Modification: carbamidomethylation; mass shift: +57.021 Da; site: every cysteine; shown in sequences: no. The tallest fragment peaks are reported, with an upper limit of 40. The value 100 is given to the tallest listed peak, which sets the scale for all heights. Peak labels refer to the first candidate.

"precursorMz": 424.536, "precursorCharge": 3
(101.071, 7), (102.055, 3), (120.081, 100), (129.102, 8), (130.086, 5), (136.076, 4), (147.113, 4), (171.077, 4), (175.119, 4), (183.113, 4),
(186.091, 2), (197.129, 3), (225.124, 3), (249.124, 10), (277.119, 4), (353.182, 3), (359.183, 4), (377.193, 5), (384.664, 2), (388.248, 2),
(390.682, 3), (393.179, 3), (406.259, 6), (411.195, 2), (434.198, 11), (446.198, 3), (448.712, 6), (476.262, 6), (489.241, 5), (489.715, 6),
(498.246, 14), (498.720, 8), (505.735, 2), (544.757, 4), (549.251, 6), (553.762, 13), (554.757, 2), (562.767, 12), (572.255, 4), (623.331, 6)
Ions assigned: no assignments
Proposed peptide: unidentified
Measured neutral mass: 1270.586 Da

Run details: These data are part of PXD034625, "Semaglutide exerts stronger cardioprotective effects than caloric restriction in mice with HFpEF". Biological source: Mus musculus. Sample conditions: material: blood plasma. Digestion was done with trypsin. MS/MS fragmentation: HCD.